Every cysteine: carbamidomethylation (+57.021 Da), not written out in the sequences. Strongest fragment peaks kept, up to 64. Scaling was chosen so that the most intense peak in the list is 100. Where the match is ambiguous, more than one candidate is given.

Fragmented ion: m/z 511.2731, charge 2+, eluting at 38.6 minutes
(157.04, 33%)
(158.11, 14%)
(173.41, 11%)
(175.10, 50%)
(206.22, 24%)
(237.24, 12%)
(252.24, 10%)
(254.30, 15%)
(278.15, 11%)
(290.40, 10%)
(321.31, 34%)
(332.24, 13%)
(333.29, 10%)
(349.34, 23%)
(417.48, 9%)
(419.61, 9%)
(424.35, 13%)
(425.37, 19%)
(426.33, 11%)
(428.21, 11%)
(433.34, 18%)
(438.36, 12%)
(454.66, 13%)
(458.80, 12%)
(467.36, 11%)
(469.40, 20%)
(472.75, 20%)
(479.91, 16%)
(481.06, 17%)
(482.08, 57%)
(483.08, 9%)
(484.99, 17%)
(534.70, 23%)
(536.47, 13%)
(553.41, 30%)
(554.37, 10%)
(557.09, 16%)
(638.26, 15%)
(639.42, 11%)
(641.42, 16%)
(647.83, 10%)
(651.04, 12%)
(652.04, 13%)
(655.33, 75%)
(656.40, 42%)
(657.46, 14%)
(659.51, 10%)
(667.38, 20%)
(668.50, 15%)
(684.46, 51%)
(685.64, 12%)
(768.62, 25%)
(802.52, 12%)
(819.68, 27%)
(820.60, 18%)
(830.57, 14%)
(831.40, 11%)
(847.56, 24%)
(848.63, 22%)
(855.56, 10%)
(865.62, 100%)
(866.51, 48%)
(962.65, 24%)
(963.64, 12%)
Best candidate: RPLWMYR (prob. 0.99)
PTMs: none
Chemical formula: C48H72N14O9S
Monoisotopic mass: 1020.5327 Da
Bonds covered: 6 of 6
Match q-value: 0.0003
Precursor neutral mass: 1020.532 Da
Residues whose order the peaks leave open: none
Fragment matches: y1 = 175.10, y3 = 469.40, y4 = 655.33, y5 = 768.62, y6 = 865.62, y6^2+ = 433.34, b2 = 254.30, b4 = 553.41, b5 = 684.46, b6 = 847.56, b2-NH3 = 237.24, b3-H2O = 349.34, b4-NH3 = 536.47, b5-NH3 = 667.38, b6-NH3 = 830.57, b4 isotope = 554.37, y4 isotope = 656.40, b5 isotope = 685.64, y6 isotope = 866.51

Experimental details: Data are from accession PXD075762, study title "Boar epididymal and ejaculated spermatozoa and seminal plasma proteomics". The sample was sourced from Sus scrofa domesticus. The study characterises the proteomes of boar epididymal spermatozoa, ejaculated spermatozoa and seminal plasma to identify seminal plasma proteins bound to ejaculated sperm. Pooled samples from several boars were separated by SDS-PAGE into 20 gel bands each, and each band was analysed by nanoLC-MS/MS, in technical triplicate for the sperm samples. Sample details: strain: Pietrain; material: epididymal spermatozoa; health: mature fertile; fraction: gel band 17; extract: SDS extraction, SDS-PAGE in-gel tryptic digest. The protease here was trypsin. The instrument was LTQ Orbitrap Velos, and the fragmentation method was CID. Fragments were measured at unit resolution, so match them within 0.5 m/z.